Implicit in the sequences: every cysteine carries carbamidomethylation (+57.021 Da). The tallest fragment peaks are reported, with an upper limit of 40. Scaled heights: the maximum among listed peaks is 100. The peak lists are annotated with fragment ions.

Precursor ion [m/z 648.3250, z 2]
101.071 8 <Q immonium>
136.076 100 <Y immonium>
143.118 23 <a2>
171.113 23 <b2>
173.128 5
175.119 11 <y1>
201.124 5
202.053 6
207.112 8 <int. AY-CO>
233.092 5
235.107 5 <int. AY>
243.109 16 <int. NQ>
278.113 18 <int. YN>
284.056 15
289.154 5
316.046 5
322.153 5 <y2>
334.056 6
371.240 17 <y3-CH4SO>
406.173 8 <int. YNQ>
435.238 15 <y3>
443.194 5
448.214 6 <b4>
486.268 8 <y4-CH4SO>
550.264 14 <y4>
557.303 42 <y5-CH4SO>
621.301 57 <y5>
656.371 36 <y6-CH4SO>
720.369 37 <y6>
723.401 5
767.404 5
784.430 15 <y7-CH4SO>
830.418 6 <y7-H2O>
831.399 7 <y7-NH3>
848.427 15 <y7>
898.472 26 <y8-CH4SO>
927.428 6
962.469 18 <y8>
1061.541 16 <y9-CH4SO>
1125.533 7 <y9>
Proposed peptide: VAYNQVADIM(ox)R (0.99)
Chemical formula: C55H90N16O18S
Calculated monoisotopic mass: 1294.6340 Da
Share of listed intensity explained: 89%
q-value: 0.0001
From protein: Fast skeletal muscle myosin light polypeptide 3 (mylz3, Q9I8U7)
Precursor neutral mass: 1294.635 Da
Residues the ladder does not order: V1-A2

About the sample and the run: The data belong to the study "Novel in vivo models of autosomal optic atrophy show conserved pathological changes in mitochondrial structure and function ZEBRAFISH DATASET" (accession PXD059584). The sample material stems from Danio rerio. Sample conditions: material: larval heads. Proteins were subjected to digestion with trypsin. MS/MS acquired on Q Exactive. Note that fragments of known charge are reported as if singly charged.